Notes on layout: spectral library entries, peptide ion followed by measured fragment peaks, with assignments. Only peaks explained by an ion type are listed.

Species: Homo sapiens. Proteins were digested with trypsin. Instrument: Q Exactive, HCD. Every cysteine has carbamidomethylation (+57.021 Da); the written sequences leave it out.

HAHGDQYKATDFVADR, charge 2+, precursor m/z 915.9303
110.0714	181 = H immonium
175.1188	383 = y1+
181.1082	87 = a2+
195.0876	48 = internal-HG
209.1031	361 = b2+
290.1454	22 = y2+
310.1146	97 = internal-HGD
328.1513	472 = b3-H2O+
346.1615	82 = b3+
361.1830	57 = y3+
381.1498	24 = internal-AHGD
403.1828	29 = b4+
438.1723	42 = internal-HGDQ
460.2507	35 = y4+
518.2095	149 = b5+
607.3188	381 = y5+
646.2654	60 = b6+
722.3458	43 = y6+
743.3507	83 = y13++
781.3368	26 = a7+
802.8730	68 = y14-H2O++
803.3716	78 = y14-NH3++
809.3307	68 = b7+
811.8794	999 = y14++
823.3934	104 = y7+
838.8876	30 = y15-NH3++
847.3979	259 = y15++
894.4294	227 = y8+
906.9223	211 = precursor-H2O++
907.4225	316 = precursor-NH3++
937.4304	69 = b8+
990.4504	28 = b9-H2O+
1022.5249	171 = y9+
1185.5884	149 = y10+
1224.5371	136 = b11+
1296.6212	48 = y11-NH3+
1313.6479	197 = y11+
1428.6732	89 = y12+
1470.6747	26 = b13+
1485.6943	383 = y13+
1622.7512	160 = y14+
1656.7344	68 = b15+
1657.7402	86 = b15+ 13C
Conf.: 99%

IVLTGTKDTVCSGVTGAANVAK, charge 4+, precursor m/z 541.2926
101.0711	102 = internal-GA-CO
129.0657	46 = internal-GA
129.1021	229 = y1-H2O+
130.0862	48 = y1-NH3+
131.0812	75 = internal-TG-CO
133.0429	255 = C(cam) immonium
147.1126	138 = y1+
159.0760	188 = internal-TG
185.1646	970 = a2+
186.0873	65 = internal-AN
187.1441	82 = internal-LT-CO
201.1232	147 = y2-NH3+
213.1594	766 = b2+
215.1387	111 = internal-LT
218.1498	127 = y2+
230.1134	56 = internal-TGA
248.0693	47 = internal-CS
285.1546	78 = internal-ANV
287.0797	82 = internal-CSG-H2O
305.0908	52 = internal-CSG
317.2173	106 = y3+
326.2434	88 = b3+
366.2054	188 = y8++
427.2906	58 = b4+
431.2604	151 = y4+
465.2686	82 = b9++
502.2972	408 = y5+
573.3348	403 = y6+
630.3553	995 = y7+
731.4023	999 = y8+
830.4722	52 = y9+
887.4926	70 = y10+
929.5260	133 = b9+
956.5129	51 = y11-H2O+
974.5259	59 = y11+
1028.5927	115 = b10+
1332.6724	73 = b13+
Conf.: 99%

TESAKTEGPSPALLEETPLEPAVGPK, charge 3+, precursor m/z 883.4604
129.1021	169 = y1-H2O+
147.1125	48 = y1+
169.0971	85 = internal-PA
183.1489	52 = internal-PL-CO
185.0919	41 = internal-PS
203.1024	123 = a2+
211.1440	40 = internal-PL
213.0867	38 = b2-H2O+
215.1392	68 = internal-LE-CO
231.0974	176 = b2+
243.1338	183 = internal-LE
244.1652	55 = y2+
259.0923	39 = internal-EE
282.1811	60 = internal-PAL
301.1868	127 = y3+
318.1293	35 = b3+
325.1862	37 = internal-PAVG
340.1868	70 = internal-PLE
342.1297	39 = internal-EET-H2O
360.1406	36 = internal-EET
371.1557	42 = b4-H2O+
400.2550	60 = y4+
454.2652	167 = y9++
504.7881	43 = y10++
568.3447	421 = y6+
569.7712	79 = b12-H2O++
578.7765	164 = b12++
600.2974	37 = b6-H2O+
607.3444	48 = internal-PLEPAV
618.3055	39 = b6+
626.3124	46 = b13-H2O++
635.3184	94 = b13++
679.3788	36 = y7-H2O+
697.3883	100 = y7+
747.3473	59 = b7+
804.3726	45 = b8+
810.4697	84 = y8+
907.5229	999 = y9+
970.4456	77 = b10-H2O+
988.4566	158 = b10+
1008.5712	258 = y10+
1080.5437	66 = b21-H2O++
1119.6044	53 = y11-H2O+
1137.6133	202 = y11+
1156.5465	147 = b12+
1248.6467	66 = y12-H2O+
1266.6544	186 = y12+
1269.6307	132 = b13+
1379.7448	82 = y13+
1382.7166	57 = b14+
Conf.: 99%

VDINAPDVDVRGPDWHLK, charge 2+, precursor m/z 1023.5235
110.0714	225 = H immonium
147.1126	76 = y1+
186.0871	111 = internal-NA
215.1026	166 = b2+
228.1341	197 = internal-IN
251.1499	90 = internal-HL
260.1967	162 = y2+
299.1711	100 = internal-INA
324.1451	201 = internal-WH
328.1863	150 = b3+
343.1611	163 = internal-DIN
397.2552	221 = y3+
414.1982	243 = internal-DINA
427.1815	167 = internal-PDVD
437.2289	121 = internal-WHL
442.2292	243 = b4+
485.2715	113 = a5+
513.2660	378 = b5+
554.3051	91 = y9++
583.3340	711 = y4+
661.3538	122 = y11++
767.3923	500 = y13++
802.9112	262 = y14++
852.4331	162 = y7+
859.9317	158 = y15++
860.4339	185 = y15++ 13C
893.9271	369 = b16++
916.4743	662 = y16++
950.4697	218 = b17++
1008.5378	102 = y8+
1014.5175	114 = precursor-H2O++
1015.0135	297 = precursor-NH3++
1107.6040	653 = y9+
1194.6100	97 = b11+
1222.6346	153 = y10+
1321.7026	185 = y11+
1436.7195	90 = y12+
1463.7100	667 = b14+
1515.7634	70 = y13-H2O+
1516.7638	106 = y13-NH3+
1533.7789	999 = y13+
1604.8185	145 = y14+
1649.7870	166 = b15+
1718.8584	96 = y15+
Conf.: 99%

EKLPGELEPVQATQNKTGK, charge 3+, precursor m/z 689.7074
101.0712	78 = Q immonium
129.1020	513 = y1-H2O+
147.1125	67 = y1+
155.0812	51 = internal-PG
169.1332	112 = internal-PV-CO
197.1280	58 = internal-PV
204.1338	55 = y2+
240.1338	608 = b2-H2O+
258.1445	287 = b2+
284.1236	206 = internal-PGE
305.1812	101 = y3+
325.1865	92 = internal-PVQ
353.2175	246 = b3-H2O+
371.2280	736 = b3+
397.2071	181 = internal-LPGE
479.7511	66 = y9-NH3++
526.2495	413 = internal-PGELE
547.3197	77 = y5+
566.2977	96 = y16+++
586.3232	165 = y11++
675.3765	49 = y6+
776.4248	203 = y7+
800.4206	76 = y15++
839.9399	77 = y16-H2O++
840.4371	114 = y16-NH3++
847.4601	293 = y8+
848.9440	999 = y16++
878.4594	134 = b8-H2O+
896.4716	167 = b8+
905.4861	131 = y17++
905.9867	178 = y17++ 13C
958.4926	137 = y9-NH3+
975.5189	249 = y9+
1074.5851	100 = y10+
1092.5892	51 = b10+
1154.6199	73 = y11-NH3+
1171.6399	647 = y11+
1300.6829	100 = y12+
Conf.: 99%